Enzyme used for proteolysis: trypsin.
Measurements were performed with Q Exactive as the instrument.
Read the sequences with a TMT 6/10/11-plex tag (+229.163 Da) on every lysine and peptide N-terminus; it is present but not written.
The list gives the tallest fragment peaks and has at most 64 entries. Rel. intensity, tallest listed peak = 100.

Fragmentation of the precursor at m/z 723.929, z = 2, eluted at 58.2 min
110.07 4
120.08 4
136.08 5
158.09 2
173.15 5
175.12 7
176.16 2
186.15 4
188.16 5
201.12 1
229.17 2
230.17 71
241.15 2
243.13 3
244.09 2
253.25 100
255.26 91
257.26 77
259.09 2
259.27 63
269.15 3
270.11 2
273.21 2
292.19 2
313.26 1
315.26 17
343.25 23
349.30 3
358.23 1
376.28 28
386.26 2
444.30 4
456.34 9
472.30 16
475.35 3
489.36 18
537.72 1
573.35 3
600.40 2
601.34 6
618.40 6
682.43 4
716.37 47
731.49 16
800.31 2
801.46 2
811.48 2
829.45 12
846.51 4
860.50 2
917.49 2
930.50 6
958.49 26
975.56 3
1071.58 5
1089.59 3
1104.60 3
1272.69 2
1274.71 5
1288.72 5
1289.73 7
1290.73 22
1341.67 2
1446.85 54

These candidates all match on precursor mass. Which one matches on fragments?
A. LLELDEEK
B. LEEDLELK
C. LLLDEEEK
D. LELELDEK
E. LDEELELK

The answer is LEEDLELK, option B. Per candidate, the matched b and y ions number 5 for A, 14 for B, 5 for C, 6 for D and 10 for E.

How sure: 0.99
Peak identities: 376.28 [y_1]; 489.36 [y_2]; 618.40 [y_3]; 731.49 [y_4]; 846.51 [y_5]; 975.56 [y_6]; 1104.60 [y_7]; 343.25 [b_1]; 472.30 [b_2]; 601.34 [b_3]; 716.37 [b_4]; 829.45 [b_5]; 958.49 [b_6]; 1071.58 [b_7]; 600.40 [y_3-H2O]; 315.26 [a_1]; 444.30 [a_2]; 573.35 [a_3]; 801.46 [a_5]; 930.50 [a_6]; 1446.85 [p]; 230.17 [intact tag]